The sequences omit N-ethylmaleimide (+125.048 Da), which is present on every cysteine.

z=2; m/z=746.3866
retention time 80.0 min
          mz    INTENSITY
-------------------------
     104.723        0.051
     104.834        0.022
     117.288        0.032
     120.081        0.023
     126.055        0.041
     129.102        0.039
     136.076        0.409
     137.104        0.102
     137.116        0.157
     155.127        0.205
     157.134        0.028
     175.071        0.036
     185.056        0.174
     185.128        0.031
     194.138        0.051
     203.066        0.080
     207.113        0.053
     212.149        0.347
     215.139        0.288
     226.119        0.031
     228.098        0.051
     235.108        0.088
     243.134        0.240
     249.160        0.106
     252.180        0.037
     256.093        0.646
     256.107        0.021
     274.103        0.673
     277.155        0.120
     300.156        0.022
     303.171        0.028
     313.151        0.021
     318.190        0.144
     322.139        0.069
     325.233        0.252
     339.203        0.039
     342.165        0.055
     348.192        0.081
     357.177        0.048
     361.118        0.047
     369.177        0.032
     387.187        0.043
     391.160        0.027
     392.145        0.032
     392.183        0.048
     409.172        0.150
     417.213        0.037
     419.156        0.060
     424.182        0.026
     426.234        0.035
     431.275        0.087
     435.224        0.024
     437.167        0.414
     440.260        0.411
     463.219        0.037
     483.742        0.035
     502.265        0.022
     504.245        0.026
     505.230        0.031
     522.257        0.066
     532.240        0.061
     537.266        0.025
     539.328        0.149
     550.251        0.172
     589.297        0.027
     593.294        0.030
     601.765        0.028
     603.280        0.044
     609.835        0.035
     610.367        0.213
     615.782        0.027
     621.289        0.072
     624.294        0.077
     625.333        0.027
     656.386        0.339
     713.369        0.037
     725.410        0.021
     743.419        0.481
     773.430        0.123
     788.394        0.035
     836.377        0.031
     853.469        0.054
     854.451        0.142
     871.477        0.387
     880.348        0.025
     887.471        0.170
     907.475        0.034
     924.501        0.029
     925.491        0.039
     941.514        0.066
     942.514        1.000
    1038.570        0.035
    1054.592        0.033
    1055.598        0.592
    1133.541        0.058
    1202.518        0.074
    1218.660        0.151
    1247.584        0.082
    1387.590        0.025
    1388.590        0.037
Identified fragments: 942.514: y8, 274.103: b3, 256.093: b3-H2O, 1055.598: y9, 743.419: y6, 437.167: b4, 136.076: Imm-Y, 871.477: y7, 656.386: y5, 155.127: y1, 185.056: b2-H2O, 550.251: b5, 137.116: y1-H2O, 1218.660: y10, 409.172: a4, 318.190: y2, 854.451: y7-NH3, 277.155: int(YL), 249.160: int(YL-CO), 235.108: int(AY), 431.275: y3, 348.192: int(AYL), 203.066: b2, 621.289: b6, 322.139: int(SAY), 522.257: a5, 532.240: b5-H2O, 419.156: b4-H2O, 853.469: y7-H2O, 207.113: int(AY-CO), 603.280: b6-H2O, 339.203: int(PQL), 925.491: y8-NH3, 175.071: a2, 609.835: y10++, 1038.570: y9-NH3, 426.234: int(SPQL), 226.119: int(PQ), 185.128: int(LA), 836.377: b8, 593.294: a6, 924.501: y8-H2O, 157.134: int(LA-CO), 435.224: int(SAYL), 502.265: int(PQLY), 725.410: y6-H2O, 313.151: int(QSP)
Proposed peptides: {"DSAYLAQSPQLYK[Label:13C(6)15N(2)]": 0.99}
Mods: a heavy SILAC label on K13; Chemical formula: C61[13C]6H102N14[15N]2O22; Error: +6.0 ppm; Bond coverage: 10 of 12; Order not shown by the fragments: D1-S2, P9-Q10

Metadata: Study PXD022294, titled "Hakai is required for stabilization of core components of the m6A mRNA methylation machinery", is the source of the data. The sample was sourced from Drosophila melanogaster. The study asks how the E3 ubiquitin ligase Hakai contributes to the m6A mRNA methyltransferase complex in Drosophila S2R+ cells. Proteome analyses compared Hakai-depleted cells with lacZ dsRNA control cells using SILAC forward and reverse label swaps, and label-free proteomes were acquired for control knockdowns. S2R+ cells depleted by dsRNA over 6 days, MG132 for 6 h before RIPA lysis; SILAC heavy/light lysates mixed 1:1, in-gel trypsin digestion, C18 StageTips; LC-MS/MS on Q Exactive Plus, MaxQuant quantification. Conditions of this sample: strain: S2R+; material: cells; silac mix: Hakai knockdown (heavy) vs lacZ control knockdown (light), forward. Digested with trypsin. Spectra from Q Exactive Plus, fragmentation method HCD.